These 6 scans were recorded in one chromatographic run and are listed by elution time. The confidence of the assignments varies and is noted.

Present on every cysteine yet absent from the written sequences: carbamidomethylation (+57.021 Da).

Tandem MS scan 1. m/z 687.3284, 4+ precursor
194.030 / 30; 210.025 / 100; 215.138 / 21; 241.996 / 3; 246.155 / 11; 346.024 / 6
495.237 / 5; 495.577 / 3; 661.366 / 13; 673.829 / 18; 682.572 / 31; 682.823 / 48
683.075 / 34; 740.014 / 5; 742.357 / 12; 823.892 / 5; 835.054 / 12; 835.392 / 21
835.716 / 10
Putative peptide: ELGDLKENAEYHAAREEQGMVEAR at M+1 [0.90]
Peak annotations:
* 215.138 = a2
* 246.155 = y2
* 495.237 = y13 3+
* 673.829 = y12 2+
* 682.572 = p-H2O 4+
* 682.823 = p-NH3 4+
* 683.075 = p-NH3 4+ iso1
* 740.014 = y19 3+
* 742.357 = y13 2+
* 823.892 = y14 2+
* 835.054 = y22 3+
* 835.392 = y22 3+ iso1

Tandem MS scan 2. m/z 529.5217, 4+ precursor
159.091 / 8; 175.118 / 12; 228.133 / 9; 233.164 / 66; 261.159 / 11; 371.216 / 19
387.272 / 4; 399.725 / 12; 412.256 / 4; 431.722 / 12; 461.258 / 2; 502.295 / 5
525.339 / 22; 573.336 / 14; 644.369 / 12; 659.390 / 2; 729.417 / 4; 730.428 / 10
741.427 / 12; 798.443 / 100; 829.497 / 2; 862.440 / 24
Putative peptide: KPSVLPWDNNTPADEKFR at M+1 [0.60]
Peak annotations:
* 159.091 = Imm-W
* 175.118 = y1
* 412.256 = b4
* 431.722 = y7 2+
* 525.339 = b5
* 862.440 = y7

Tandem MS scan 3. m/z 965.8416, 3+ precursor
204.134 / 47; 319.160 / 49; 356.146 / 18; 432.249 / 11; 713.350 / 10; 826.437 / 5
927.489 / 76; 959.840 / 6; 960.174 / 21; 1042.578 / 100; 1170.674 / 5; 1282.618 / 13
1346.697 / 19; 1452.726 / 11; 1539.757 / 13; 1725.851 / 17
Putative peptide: RVNLDDITPEEVASWKPGETILLN(deam)GK [0.90]
Peak annotations:
* 204.134 = y2
* 319.160 = y3
* 356.146 = PEE internal
* 432.249 = y4
* 713.350 = b6
* 826.437 = b7
* 927.489 = b8
* 959.840 = p-H2O 3+
* 960.174 = p-NH3 3+
* 1042.578 = y10
* 1170.674 = y11
* 1282.618 = b11
* 1346.697 = b24 2+
* 1452.726 = b13
* 1539.757 = b14
* 1725.851 = b15

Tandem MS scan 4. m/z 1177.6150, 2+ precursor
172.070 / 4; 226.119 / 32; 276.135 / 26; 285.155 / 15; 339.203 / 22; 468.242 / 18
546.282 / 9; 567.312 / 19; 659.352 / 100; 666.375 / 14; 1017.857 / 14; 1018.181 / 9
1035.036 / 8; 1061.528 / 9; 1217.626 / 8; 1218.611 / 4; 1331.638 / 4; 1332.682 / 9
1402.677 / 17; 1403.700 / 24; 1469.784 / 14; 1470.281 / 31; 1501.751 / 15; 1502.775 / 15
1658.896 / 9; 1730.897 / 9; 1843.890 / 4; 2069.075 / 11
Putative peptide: NGIPQIEVVANGVSSDIPWTQK at M+2 [0.85]
Peak annotations:
* 172.070 = b2
* 285.155 = b3
* 339.203 = IPQ internal
* 468.242 = PQIE internal
* 567.312 = PQIEV internal
* 659.352 = y5
* 666.375 = PQIEVV internal
* 1061.528 = y9
* 1217.626 = y11
* 1331.638 = y12
* 1402.677 = y13
* 1501.751 = y14

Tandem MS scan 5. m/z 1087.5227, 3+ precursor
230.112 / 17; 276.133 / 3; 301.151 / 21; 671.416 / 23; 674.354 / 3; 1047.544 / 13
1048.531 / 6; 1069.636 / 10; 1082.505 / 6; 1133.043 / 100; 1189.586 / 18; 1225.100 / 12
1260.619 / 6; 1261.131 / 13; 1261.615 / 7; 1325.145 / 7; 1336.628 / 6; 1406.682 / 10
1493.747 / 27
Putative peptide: TQAFYEAALPYGEMAAQALADHHVANGGISR at M+1 [0.90]
Peak annotations:
* 230.112 = b2
* 301.151 = b3
* 674.354 = y7
* 1047.544 = y10
* 1133.043 = y22 2+
* 1189.586 = y23 2+
* 1225.100 = y24 2+
* 1260.619 = y25 2+
* 1261.131 = y25 2+ iso1
* 1325.145 = y26 2+
* 1406.682 = y27 2+

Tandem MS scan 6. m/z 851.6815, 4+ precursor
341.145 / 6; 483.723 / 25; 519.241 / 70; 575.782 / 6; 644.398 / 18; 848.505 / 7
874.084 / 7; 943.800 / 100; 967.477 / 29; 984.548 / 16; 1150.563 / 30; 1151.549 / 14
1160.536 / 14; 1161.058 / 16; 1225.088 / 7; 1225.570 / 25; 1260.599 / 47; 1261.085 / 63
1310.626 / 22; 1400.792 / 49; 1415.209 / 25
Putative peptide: LTSSLAPLVAEAEATHGELFDRLTTDLGCSAR at M+2 [0.60]
Peak annotations:
* 943.800 = y26 3+
* 967.477 = y27 3+
* 1151.549 = y21-H2O 2+
* 1160.536 = y21 2+
* 1225.088 = y22 2+
* 1260.599 = y23 2+
* 1415.209 = y26 2+

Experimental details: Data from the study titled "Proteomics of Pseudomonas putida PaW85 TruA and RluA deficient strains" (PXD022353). Taxonomy: Pseudomonas putida KT2440. Sample details: strain: PaW85 (KT2440 isogenic); material: whole cells; genotype: wild type; medium: M9 glucose + casamino acids; time: mid-log phase. The sample was digested using trypsin. Measurements were performed with LTQ Orbitrap XL as the instrument.